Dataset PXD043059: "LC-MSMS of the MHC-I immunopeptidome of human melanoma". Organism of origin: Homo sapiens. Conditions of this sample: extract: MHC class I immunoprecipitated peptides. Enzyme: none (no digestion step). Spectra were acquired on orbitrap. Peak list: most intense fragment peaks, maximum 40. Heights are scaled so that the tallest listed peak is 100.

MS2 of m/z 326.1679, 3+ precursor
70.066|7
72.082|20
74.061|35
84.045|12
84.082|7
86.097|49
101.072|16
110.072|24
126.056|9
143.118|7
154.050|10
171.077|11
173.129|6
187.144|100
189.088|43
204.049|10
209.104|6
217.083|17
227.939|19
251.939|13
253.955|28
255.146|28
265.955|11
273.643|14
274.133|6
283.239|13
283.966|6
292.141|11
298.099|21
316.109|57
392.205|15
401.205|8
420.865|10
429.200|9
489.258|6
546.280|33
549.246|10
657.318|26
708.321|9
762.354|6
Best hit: TLSEGPHHV
Conf.: 0.99
PTMs: none
Formula: C42H65N13O14
Precursor mass error: +4.6 ppm
Explained intensity: 61%
Bonds covered: 5 of 8
Protein match: Dynamin-like GTPase OPA1, mitochondrial (OPA1, O60313)
Location: 330-338
Species: Homo sapiens
Measured neutral mass: 975.482 Da
Residues the ladder does not order: T1-L2, S3-E4, H8-V9
Annotation: imm P 70.07 | imm V 72.08 | a1 74.06 | imm E-H2O 84.05 | imm L/I 86.10 | imm H 110.07 | a2 187.14 | int(SE-CO) 189.09 | int(SE) 217.08 | y2 255.15 | y5^2 273.64 | int(GPH) 292.14 | y3 392.21 | int(GPHH) 429.20 | y4 489.26 | y5 546.28 | y6-H2O 657.32 | y7 762.35